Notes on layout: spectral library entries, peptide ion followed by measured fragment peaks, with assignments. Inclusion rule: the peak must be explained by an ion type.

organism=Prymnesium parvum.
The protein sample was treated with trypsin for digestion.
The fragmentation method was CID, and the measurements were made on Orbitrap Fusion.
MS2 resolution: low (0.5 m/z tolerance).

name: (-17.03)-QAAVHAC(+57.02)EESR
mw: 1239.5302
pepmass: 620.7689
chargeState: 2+
mz: [262.12,325.18,374.27,391.17,444.67,490.21,561.25,611.70,680.27,751.28,850.25,888.41,951.38,979.42]
intensity: [305,157,81,450,637,902,274,859,439,999,102,465,92,512]
ion: ["y(2)","a(4)","y(3)-NH3","y(3)","y(7)^2+","b(5)","b(6)","p-H2O^2+","y(5)","y(6)","b(8)","y(7)","a(9)","b(9)"]
Chance of being right: 99%

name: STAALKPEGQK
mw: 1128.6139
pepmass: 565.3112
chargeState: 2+
mz: [171.16,189.18,242.19,260.22,303.14,313.15,331.11,332.18,426.28,444.30,540.31,555.41,556.66,558.30,559.32,686.41,687.28,798.52,799.56,800.49,870.67,871.53,941.61,983.69]
intensity: [223,111,444,86,214,224,377,408,239,340,93,109,999,899,390,643,187,327,599,247,177,104,108,187]
ion: ["b(2)-H2O","b(2)","b(3)-H2O","b(3)","a(4)","b(4)-H2O","b(4)","y(3)","b(5)-H2O","b(5)","y(5)-H2O","b(6)-NH3","p-H2O^2+","y(5)","y(5) isotope","y(6)","y(6) isotope","b(8)","y(7)","y(7) isotope","y(8)","y(8) isotope","y(9)","b(10)"]
Chance of being right: 99%

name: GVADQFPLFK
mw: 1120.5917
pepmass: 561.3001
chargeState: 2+
mz: [228.15,294.26,343.13,407.29,453.10,471.14,483.24,486.34,504.30,600.21,601.23,618.27,634.31,651.44,779.48,810.48,894.49,958.52,959.47,965.53,975.52]
intensity: [227,318,200,62,58,579,222,110,999,53,119,383,50,461,136,40,111,68,37,187,165]
ion: ["b(3)","y(2)","b(4)","y(3)","b(5)-H2O","b(5)","y(8)^2+","y(4)-H2O","y(4)","b(6)-H2O","b(6)-NH3","b(6)","y(5)-NH3","y(5)","y(6)","b(8)-H2O","y(7)","b(9)-NH3","b(9)-NH3 isotope","y(8)","b(9)"]
Chance of being right: 99%